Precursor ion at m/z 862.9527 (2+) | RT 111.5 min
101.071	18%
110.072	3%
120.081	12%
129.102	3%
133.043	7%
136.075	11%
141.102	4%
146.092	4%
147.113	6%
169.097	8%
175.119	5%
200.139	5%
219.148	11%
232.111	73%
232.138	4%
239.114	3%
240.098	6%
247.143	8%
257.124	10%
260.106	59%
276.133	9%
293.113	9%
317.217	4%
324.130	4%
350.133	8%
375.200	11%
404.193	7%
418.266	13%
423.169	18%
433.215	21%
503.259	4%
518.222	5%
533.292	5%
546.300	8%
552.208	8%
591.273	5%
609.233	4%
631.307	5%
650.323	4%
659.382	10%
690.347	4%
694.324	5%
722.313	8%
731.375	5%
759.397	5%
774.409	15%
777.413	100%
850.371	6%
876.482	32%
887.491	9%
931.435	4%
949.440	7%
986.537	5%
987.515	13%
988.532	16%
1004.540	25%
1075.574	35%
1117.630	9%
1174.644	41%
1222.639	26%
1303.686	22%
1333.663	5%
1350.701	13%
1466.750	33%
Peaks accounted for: 175.119 y1 +R; 232.138 y2 +G; 433.215 y4 +SN; 546.300 y5 +I; 659.382 y6 +L; 774.409 y7 +D; 887.491 y8 +L; 988.532 y9 +T; 1075.574 y10 +S; 1222.639 y11 +F; 1350.701 y12 +Q; 247.143 b2 +VF; 375.200 b3 +Q; 503.259 b4 +Q; 650.323 b5 +F; 1333.663 y12-17; 731.375 y13-17^2+; 219.148 a2; 404.193 FQQ internal; 101.071 immonium Q; 120.081 immonium F
Peptide: VFQQFSTLDLISNGR - 0.50; VFQQFSTLDLLSNGR - 0.50
Measured neutral mass: 1723.891 Da

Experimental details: Digestion was done with trypsin. Instrument: Orbitrap Exploris 480, HCD.